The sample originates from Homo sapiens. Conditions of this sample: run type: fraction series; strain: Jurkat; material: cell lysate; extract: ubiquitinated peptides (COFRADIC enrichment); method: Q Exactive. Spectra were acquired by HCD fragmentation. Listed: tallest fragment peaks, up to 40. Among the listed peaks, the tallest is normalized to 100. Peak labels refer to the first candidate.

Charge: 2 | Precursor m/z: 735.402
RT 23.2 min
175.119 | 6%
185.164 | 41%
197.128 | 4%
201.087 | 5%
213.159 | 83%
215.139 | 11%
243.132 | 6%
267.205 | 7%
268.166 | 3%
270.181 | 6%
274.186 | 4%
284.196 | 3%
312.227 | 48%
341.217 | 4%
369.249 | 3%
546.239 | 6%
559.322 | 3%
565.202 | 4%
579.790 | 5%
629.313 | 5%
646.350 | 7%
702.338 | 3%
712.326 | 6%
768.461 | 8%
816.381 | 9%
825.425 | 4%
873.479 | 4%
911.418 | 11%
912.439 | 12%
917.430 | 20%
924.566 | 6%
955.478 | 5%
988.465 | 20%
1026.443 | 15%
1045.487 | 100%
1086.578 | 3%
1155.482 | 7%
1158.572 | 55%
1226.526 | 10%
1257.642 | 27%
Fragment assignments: y5 546.239; y6 702.338; y7 816.381; y8 917.430; y9 988.465; y10 1045.487; y11 1158.572; y11^2 579.790; y12 1257.642; b2 213.159; b3 312.227; b8 768.461; b9 924.566; a2 185.164; internal-VIG 270.181; internal-VIGA 341.217
Candidate: VLVIGATNRPDSLD
Estimated confidence: very high
Alternatives: none
Chemical formula: C63H108N18O22
Explained intensity: 74%
Source protein: Nuclear valosin-containing protein-like (NVL, O15381)
Location: 404-417
Taxon: Homo sapiens
Precursor neutral mass: 1468.789 Da
Residues whose order the peaks leave open: V1-L2, P10-D14